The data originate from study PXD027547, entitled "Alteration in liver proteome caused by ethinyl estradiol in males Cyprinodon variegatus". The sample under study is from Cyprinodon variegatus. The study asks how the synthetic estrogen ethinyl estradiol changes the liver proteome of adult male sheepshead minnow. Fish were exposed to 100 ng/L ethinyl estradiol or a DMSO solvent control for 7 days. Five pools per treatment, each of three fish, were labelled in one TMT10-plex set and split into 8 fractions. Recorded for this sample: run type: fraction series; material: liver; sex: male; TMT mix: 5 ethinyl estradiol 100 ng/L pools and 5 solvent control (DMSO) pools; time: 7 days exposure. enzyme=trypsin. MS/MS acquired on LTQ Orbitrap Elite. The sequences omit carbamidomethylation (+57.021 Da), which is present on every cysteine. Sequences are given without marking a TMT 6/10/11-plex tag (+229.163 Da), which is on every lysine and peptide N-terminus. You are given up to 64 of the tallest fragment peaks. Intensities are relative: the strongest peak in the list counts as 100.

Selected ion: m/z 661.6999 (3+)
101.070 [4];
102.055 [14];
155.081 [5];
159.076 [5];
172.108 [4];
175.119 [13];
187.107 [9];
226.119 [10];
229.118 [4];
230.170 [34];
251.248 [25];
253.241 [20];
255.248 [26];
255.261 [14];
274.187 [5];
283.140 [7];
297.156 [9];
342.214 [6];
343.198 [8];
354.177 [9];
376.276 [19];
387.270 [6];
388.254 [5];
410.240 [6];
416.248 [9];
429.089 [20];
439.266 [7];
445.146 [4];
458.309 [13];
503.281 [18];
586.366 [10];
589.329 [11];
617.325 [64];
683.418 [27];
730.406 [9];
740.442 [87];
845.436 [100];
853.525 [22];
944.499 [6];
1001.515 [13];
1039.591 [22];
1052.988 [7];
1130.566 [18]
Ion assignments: 175.119 (y1 +R); 274.187 (y2 +V); 387.270 (y3 +L); 458.309 (y4 +A); 586.366 (y5 +Q); 683.418 (y6 +P); 342.214 (y6++); 740.442 (y7 +G); 853.525 (y8 +I); 1039.591 (y10 +GE); 416.248 (b1 +W); 503.281 (b2 +S); 617.325 (b3 +N); 730.406 (b4 +I); 845.436 (b5 +D); 944.499 (b6 +V); 1001.515 (b7 +G); 1130.566 (b8 +E); 388.254 (a1); 589.329 (a3); 155.081 (GP internal); 226.119 (PQ internal); 229.118 (ID internal); 283.140 (GPQ internal); 297.156 (PQA internal); 354.177 (GPQA internal); 410.240 (PQAL internal); 101.070 (Q immonium); 102.055 (E immonium); 230.170 (intact tag)
Best match: WSNIDVGEIGPQALVR
Confidence in the match: confident
Close rivals: none
Modifications: only the fixed ones
Monoisotopic mass: 1982.0788 Da
Explained intensity: 77%
Termini: one end was not made by the enzyme
Residues the ladder does not order: none